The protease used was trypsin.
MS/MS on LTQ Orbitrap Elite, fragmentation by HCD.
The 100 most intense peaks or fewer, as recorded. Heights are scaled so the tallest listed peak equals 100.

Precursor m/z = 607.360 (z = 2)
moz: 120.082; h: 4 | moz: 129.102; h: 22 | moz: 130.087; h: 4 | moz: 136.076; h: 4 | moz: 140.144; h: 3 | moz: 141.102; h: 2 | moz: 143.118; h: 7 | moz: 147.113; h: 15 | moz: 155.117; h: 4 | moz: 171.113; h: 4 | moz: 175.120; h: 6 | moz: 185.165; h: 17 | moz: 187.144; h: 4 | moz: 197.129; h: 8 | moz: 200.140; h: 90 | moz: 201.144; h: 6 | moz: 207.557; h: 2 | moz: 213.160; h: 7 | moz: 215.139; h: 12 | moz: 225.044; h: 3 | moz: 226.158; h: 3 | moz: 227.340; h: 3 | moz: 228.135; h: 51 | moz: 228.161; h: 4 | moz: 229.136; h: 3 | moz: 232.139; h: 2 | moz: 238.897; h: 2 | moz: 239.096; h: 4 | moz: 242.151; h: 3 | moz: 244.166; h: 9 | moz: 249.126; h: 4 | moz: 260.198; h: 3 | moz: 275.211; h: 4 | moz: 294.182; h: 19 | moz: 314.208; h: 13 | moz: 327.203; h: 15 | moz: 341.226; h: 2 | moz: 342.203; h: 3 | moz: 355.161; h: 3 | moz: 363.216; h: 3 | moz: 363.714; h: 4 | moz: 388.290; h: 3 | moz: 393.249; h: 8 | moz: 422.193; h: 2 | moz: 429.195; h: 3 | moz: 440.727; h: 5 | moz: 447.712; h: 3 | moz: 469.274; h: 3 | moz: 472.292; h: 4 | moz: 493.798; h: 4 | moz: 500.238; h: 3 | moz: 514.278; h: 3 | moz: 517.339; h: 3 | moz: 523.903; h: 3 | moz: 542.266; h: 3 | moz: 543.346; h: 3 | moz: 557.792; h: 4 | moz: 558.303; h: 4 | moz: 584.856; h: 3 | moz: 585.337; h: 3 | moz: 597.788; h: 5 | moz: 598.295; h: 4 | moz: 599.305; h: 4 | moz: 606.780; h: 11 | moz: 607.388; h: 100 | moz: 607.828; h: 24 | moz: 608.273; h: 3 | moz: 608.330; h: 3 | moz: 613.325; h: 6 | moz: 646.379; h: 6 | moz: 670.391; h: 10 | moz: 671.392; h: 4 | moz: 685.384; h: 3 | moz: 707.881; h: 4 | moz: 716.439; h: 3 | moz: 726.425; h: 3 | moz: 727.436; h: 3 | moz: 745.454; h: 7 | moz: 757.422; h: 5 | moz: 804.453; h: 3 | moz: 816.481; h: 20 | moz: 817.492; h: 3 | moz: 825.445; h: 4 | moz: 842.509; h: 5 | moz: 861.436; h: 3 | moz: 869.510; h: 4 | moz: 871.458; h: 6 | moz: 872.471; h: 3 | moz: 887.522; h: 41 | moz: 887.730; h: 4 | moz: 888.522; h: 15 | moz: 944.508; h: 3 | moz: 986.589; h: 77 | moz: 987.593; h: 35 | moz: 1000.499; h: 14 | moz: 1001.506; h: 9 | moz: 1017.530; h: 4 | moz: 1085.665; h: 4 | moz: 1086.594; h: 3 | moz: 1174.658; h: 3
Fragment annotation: 147.113 y(1); 275.211 y(2); 388.290 y(3); 517.339 y(4); 646.379 y(5); 745.454 y(6); 816.481 y(7); 887.522 y(8); 986.589 y(9); 493.798 y(9)(2+); 1085.665 y(10); 228.135 b(2); 327.203 b(3); 469.274 b(5); 129.102 y(1)-H2O; 130.087 y(1)-NH3; 869.510 y(8)-H2O; 200.140 a(2); 143.118 VA-CO internal; 171.113 VA internal; 242.151 VAA internal; 201.144 a(2) isotope; 229.136 b(2) isotope; 888.522 y(8) isotope; 987.593 y(9) isotope
Putative peptide: [Carbamidomethyl]-AVVAAVEELKK
Match confidence: fair
Neutral mass: 1212.705 Da